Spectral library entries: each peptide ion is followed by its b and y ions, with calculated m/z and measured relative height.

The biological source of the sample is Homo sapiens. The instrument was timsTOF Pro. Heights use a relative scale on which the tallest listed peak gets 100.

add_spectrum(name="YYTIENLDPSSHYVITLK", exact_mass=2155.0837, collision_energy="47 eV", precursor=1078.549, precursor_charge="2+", ms2=[(428.182, 67, "b(3)"), (474.329, 38, "y(4)"), (541.266, 100, "b(4)"), (573.397, 71, "y(5)"), (670.308, 49, "b(5)"), (736.460, 13, "y(6)"), (784.351, 27, "b(6)"), (960.551, 63, "y(8)"), (1012.462, 50, "b(8)"), (1144.636, 20, "y(10)"), (1259.663, 6, "y(11)"), (1486.790, 41, "y(13)")])

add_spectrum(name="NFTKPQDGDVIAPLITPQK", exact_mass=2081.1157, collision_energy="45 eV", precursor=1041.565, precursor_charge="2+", ms2=[(363.166, 100, "b(3)"), (372.224, 42, "y(3)"), (491.261, 17, "b(4)"), (586.356, 24, "y(5)"), (699.440, 38, "y(6)"), (796.493, 32, "y(7)"), (867.530, 30, "y(8)"), (1003.448, 29, "b(9)"), (1102.516, 27, "b(10)"), (1251.731, 25, "y(12)"), (1286.638, 63, "b(12)")])

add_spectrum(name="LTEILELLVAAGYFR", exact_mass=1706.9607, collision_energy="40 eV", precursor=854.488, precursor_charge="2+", ms2=[(457.266, 53, "b(4)"), (485.251, 26, "y(3)"), (542.272, 37, "y(4)"), (570.350, 58, "b(5)"), (613.309, 100, "y(5)"), (684.346, 66, "y(6)"), (699.392, 37, "b(6)"), (783.415, 45, "y(7)"), (812.476, 33, "b(7)"), (896.499, 28, "y(8)"), (925.560, 23, "b(8)"), (1009.583, 32, "y(9)"), (1024.629, 26, "b(9)"), (1138.625, 71, "y(10)"), (1251.710, 27, "y(11)")])

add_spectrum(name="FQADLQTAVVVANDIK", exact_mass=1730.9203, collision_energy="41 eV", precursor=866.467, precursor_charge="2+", ms2=[(462.198, 100, "b(4)"), (560.304, 59, "y(5)"), (659.372, 88, "y(6)"), (703.341, 58, "b(6)"), (758.441, 94, "y(7)"), (804.389, 95, "b(7)"), (857.509, 65, "y(8)"), (875.426, 47, "b(8)"), (928.546, 76, "y(9)"), (1029.594, 83, "y(10)"), (1073.563, 89, "b(10)"), (1157.652, 65, "y(11)"), (1172.631, 24, "b(11)"), (1270.737, 82, "y(12)"), (1385.763, 18, "y(13)"), (1456.801, 92, "y(14)")])